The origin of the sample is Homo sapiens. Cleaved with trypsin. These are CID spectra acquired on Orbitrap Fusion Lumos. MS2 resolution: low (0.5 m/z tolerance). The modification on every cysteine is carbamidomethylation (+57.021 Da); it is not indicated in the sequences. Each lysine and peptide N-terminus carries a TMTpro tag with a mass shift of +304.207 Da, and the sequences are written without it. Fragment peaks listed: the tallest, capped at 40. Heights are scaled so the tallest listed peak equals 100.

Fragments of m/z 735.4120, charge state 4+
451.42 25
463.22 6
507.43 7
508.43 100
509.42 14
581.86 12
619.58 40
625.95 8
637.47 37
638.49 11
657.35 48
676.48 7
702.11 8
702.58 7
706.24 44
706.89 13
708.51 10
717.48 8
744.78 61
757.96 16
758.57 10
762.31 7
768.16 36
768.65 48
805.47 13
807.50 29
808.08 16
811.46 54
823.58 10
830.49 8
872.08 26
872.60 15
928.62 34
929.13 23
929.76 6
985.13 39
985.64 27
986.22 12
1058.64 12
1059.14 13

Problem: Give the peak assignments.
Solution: 451.42 is y1, 508.43 is y2, 509.42 is y2+i, 625.95 is b6²⁺, 637.47 is y3, 638.49 is y3+i, 676.48 is b7²⁺, 708.51 is y4, 757.96 is b8²⁺, 805.47 is y5-H2O, 807.50 is b9²⁺, 823.58 is y5, 872.08 is b10²⁺, 928.62 is b11²⁺, 985.13 is b12²⁺, 1058.64 is b13²⁺

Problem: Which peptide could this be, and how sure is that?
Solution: EKVGEVTYVELLM[Oxidation]DAEGK, 99%

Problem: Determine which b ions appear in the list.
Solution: b6, b7, b8, b9, b10, b11, b12 and b13.

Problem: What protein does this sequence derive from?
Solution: Heterogeneous nuclear ribonucleoprotein M (HNRNPM, P52272), residues 93 to 110.

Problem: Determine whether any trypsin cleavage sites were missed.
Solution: missed=1; after K2.